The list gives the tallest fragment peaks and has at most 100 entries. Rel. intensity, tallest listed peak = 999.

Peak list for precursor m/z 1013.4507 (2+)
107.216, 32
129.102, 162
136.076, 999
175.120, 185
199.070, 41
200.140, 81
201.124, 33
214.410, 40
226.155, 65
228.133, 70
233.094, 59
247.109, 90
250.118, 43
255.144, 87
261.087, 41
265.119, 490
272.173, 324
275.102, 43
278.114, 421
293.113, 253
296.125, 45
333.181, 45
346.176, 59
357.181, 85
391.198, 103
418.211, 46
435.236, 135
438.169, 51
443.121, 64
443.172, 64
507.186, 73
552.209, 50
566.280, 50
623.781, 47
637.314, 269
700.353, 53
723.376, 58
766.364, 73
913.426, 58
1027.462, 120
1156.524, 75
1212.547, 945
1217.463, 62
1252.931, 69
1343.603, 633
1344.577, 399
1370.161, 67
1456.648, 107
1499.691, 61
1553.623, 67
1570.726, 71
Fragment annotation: 175.120 -> y1 | 272.173 -> y2 | 435.236 -> y3 | 566.280 -> y4 | 637.314 -> y5 | 766.364 -> y6 | 913.426 -> y7 | 1027.462 -> y8 | 1212.547 -> y10 | 1343.603 -> y11 | 1456.648 -> y12 | 1570.726 -> y13 | 293.113 -> b2 | 255.144 -> y2-NH3 | 418.211 -> y3-NH3 | 275.102 -> b2-H2O | 438.169 -> b3-H2O | 552.209 -> b4-H2O | 265.119 -> a2 | 200.140 -> internal NI-CO | 228.133 -> internal NI | 250.118 -> internal YN-CO | 278.114 -> internal YN | 391.198 -> internal YNI | 136.076 -> imm Y
Call: EYYNIMGQNFEAMYPR
Conf.: confident
Modifications: none
Chemical formula: C91H128N22O27S2
Calculated monoisotopic mass: 2024.8761 Da
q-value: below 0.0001
Protein match: TDP-N-acetylfucosamine:lipid II N-acetylfucosaminyltransferase (TPHV1_10082, A0A0B7GPC7)

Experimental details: Conditions of this sample: material: cell pellet. Cleaved with trypsin. Instrument | Q Exactive.